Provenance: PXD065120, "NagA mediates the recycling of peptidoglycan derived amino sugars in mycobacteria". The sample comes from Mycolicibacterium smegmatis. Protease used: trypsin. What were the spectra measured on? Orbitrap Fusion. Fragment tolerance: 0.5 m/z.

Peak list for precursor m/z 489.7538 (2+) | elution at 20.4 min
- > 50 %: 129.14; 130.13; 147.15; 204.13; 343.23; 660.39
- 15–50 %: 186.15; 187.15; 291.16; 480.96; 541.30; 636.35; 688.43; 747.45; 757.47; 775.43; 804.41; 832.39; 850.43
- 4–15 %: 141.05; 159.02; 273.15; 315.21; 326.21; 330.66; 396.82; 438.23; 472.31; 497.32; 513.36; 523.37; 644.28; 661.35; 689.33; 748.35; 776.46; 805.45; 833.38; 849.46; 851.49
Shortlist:
* GERPTFSGK (0.99)
Modifications: none
Theoretical neutral mass: 977.4930 Da
Precursor mass error: +0.0 ppm
Bonds covered: 6 of 8
Protein's organism: Mycolicibacterium smegmatis
Residues the ladder does not order: G1-E2, P4-T5
Identified fragments: 147.15: y1 | 204.13: y2 | 291.16: y3 | 438.23: y4 | 636.35: y6 | 396.82: y7(2+) | 343.23: b3 | 541.30: b5 | 688.43: b6 | 775.43: b7 | 832.39: b8 | 129.14: y1-18 | 186.15: y2-18 | 273.15: y3-18 | 326.21: b3-17 | 523.37: b5-18 | 757.47: b7-18 | 159.02: a2 | 315.21: a3 | 480.96: p-18(2+) | 689.33: b6 iso1 | 776.46: b7 iso1 | 833.38: b8 iso1